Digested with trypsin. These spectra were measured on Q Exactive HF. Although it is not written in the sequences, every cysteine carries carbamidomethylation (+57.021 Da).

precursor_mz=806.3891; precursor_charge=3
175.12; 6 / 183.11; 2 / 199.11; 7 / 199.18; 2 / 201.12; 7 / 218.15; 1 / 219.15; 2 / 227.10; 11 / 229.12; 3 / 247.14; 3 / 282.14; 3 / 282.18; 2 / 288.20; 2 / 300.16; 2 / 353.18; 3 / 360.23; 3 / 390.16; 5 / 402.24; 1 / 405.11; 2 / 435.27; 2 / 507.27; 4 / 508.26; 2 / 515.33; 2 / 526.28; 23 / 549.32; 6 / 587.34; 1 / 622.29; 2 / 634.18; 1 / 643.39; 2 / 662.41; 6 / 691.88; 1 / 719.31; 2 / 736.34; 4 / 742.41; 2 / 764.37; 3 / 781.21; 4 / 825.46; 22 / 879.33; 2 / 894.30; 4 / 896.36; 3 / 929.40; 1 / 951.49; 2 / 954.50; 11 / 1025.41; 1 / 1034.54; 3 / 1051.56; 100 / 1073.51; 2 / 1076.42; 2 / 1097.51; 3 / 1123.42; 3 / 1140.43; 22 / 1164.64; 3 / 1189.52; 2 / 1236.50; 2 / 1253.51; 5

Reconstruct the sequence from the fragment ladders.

The precursor, m/z 806.3891 with charge state 3+, has neutral mass 2416.145 Da.

y ladder (C-terminus first), start = water + proton (19.018):
y1 175.12: +156.10 = R
y2 288.20: +113.08 = L/I
y3 435.27: +147.07 = F
y4 549.32: +114.05 = N
y5 662.41: +113.09 = L/I
y6 825.46: +163.05 = Y
y7 954.50: +129.04 = E
y8 1051.56: +97.06 = P
y9 1164.64: +113.08 = L/I
MH+ minus the last y ion: 1252.51 = a gap of unknown composition

From the N-terminus, the b series, with one proton (1.007) as its origin:
b2 247.14: +246.13 = tentatively F + V, order unknown
b3 360.23: +113.09 = L/I
b4 507.27: +147.04 = M(+15.99)
b5 622.29: +115.02 = D
b6 736.34: +114.05 = N
b7 896.36: +160.02 = C(+57.02)
b8 1025.41: +129.05 = E
b9 1140.43: +115.02 = D
b10 1253.51: +113.08 = L/I

Reading, N- to C-terminus: [246.13]LM[+15.9949]DNCEDLLPEYLNFLR (unresolved stretches are given as masses). Read L as L or I.

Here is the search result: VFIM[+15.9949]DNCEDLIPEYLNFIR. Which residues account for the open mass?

The gap of 246.13 is VF, calculated 246.137.
Total: 2416.144 Da calculated, 2416.145 Da from the precursor.

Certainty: 99%
Fragment annotation:
175.12	y1
199.11	internal-PE-CO
201.12	internal-DL-CO
219.15	a2
227.10	internal-PE
229.12	internal-DL
247.14	b2
288.20	y2
360.23	b3
390.16	internal-PEY
405.11	internal-CED
435.27	y3
507.27	b4
526.28	y8²⁺
549.32	y4
622.29	b5
662.41	y5
719.31	b6-NH3
736.34	b6
764.37	internal-PEYLNF
825.46	y6
879.33	b7-NH3
896.36	b7
954.50	y7
1025.41	b8
1034.54	y8-NH3
1051.56	y8
1123.42	b9-NH3
1140.43	b9
1164.64	y9
1189.52	b10-CH4SO
1236.50	b10-NH3
1253.51	b10